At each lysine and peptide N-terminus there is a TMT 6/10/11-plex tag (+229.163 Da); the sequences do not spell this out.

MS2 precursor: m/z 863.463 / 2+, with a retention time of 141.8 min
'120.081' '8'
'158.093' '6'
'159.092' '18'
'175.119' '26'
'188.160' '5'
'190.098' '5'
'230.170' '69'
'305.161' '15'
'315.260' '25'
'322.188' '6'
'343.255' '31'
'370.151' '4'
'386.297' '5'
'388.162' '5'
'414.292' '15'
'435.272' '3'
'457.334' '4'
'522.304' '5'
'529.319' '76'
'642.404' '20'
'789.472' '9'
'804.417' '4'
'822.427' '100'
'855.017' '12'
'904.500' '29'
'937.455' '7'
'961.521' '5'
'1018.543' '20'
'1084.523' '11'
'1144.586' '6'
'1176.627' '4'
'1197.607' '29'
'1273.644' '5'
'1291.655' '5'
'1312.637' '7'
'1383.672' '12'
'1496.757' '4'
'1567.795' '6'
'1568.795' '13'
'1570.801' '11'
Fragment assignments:
m/z 120.081: immonium F
m/z 158.093: y1-NH3
m/z 159.092: immonium W
m/z 175.119: y1
m/z 230.170: tag ion
m/z 305.161: y2-NH3
m/z 315.260: a1
m/z 322.188: y2
m/z 343.255: b1
m/z 386.297: a2
m/z 388.162: internal GGWS
m/z 414.292: b2
m/z 435.272: y3
m/z 522.304: y4
m/z 529.319: b3
m/z 642.404: b4
m/z 789.472: b5
m/z 804.417: y7-H2O
m/z 822.427: y7
m/z 904.500: b6
m/z 937.455: y8
m/z 961.521: b7
m/z 1018.543: b8
m/z 1084.523: y9
m/z 1197.607: y10
m/z 1273.644: b10-H2O
m/z 1291.655: b10
m/z 1312.637: y11
m/z 1383.672: y12
Plausible peptides:
1. LADIFDGGWSIFR, 0.99
Mods: only the fixed ones; Elemental formula: C79[13C]4H121N18[15N]O21; Theoretical neutral mass: 1724.9089 Da; Observed mass: 1724.911 Da

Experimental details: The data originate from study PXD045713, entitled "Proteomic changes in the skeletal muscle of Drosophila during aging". Derived from Drosophila melanogaster. Conditions of this sample: run type: fraction series; strain: w1118; material: thorax (skeletal muscle), male; mixed conditions: age 1 week and 8 weeks; fraction: 15. Digestion enzyme: trypsin. Acquisition details: instrument Orbitrap Fusion, fragmentation HCD.